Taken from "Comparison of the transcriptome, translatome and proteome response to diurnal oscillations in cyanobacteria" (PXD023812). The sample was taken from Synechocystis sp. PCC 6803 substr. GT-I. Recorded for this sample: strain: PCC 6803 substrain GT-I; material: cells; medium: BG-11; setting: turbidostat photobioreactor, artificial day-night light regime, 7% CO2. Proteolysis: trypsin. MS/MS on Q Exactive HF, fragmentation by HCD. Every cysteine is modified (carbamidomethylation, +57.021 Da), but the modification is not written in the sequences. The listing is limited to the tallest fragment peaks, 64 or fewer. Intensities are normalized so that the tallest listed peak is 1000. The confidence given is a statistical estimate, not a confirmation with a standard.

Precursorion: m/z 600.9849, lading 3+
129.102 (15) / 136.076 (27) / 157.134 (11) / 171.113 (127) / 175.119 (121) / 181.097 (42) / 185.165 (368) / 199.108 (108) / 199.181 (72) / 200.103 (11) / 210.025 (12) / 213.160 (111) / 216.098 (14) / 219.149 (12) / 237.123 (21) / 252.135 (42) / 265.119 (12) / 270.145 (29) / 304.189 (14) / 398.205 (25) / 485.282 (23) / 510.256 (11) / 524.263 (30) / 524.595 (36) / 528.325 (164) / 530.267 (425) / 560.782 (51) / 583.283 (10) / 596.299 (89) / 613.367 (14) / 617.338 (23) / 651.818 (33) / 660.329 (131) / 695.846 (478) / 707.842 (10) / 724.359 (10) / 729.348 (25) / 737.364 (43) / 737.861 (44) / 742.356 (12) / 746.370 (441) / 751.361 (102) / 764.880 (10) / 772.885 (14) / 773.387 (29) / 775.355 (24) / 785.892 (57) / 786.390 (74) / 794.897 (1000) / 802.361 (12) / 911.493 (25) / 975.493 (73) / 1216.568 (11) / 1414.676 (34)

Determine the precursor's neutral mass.
The expression (m/z − 1.00728) × 3 evaluates to 1799.933 Da.

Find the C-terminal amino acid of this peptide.
Arginine, R.

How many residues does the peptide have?
The peptide has 16 residues.

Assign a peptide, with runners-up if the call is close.
VIPTAQATNLTMNRDR (confidence 0.99)

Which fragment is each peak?
internal-PT-CO 171.113 | y1 175.119 | internal-PT-H2O 181.097 | a2 185.165 | internal-PT 199.108 | internal-AQ 200.103 | b2 213.160 | internal-TN 216.098 | internal-PTA-H2O 252.135 | internal-PTA 270.145 | internal-PTAQ 398.205 | y8++ 510.256 | y14+++ 530.267 | y9++ 560.782 | y10++ 596.299 | y11-NH3++ 651.818 | y11++ 660.329 | y12++ 695.846 | y13-H2O++ 737.364 | y13-NH3++ 737.861 | y13++ 746.370 | y6-NH3 775.355 | y14-H2O++ 785.892 | y14-NH3++ 786.390 | y14++ 794.897